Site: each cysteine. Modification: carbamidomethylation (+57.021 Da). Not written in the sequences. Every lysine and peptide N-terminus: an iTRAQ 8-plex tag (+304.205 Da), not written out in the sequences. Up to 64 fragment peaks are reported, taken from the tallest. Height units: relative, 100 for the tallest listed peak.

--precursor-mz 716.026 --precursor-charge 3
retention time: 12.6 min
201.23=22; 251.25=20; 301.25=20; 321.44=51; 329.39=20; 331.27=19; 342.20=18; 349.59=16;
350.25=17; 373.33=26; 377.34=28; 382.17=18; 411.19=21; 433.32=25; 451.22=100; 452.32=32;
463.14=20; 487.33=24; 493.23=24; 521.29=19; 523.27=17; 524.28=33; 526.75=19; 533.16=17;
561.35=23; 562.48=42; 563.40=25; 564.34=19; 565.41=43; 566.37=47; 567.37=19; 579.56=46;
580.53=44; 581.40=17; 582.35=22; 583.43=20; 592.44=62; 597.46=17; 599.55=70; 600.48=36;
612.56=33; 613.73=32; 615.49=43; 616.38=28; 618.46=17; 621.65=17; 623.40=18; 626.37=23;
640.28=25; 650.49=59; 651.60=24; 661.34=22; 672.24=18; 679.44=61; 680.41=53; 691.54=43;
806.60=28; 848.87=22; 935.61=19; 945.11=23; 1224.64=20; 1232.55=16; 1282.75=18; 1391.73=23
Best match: SAEVDSDDTGGSAAQK
Match confidence: 0.99
Could also be: none in contention
Modified residues: only the fixed ones; Molecular formula: C73[13C]14H144N24[15N]2O36; Calculated mass: 2145.0647 Da; Intensity explained: 28%; Bonds covered: 8 of 15; Observed mass: 2145.056 Da
Assignments:
433.32: y1-H2O or y6++
451.22: y1
452.32: y1 13C
562.48: b8++
579.56: y2
592.44: b3
618.46: y10-H2O++
650.49: y3
651.60: y3 13C
691.54: b4
806.60: b5
848.87: b15++
1224.64: b9

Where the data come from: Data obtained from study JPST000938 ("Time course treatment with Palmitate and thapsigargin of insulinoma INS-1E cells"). The analysed material came from Rattus rattus. The sample: material: INS-1E insulinoma cells; strain: INS-1E. The peptides come from proteins digested with trypsin. MS/MS on LTQ Orbitrap Velos, fragmentation by CID. Fragments were measured at unit resolution, so match them within 0.5 m/z.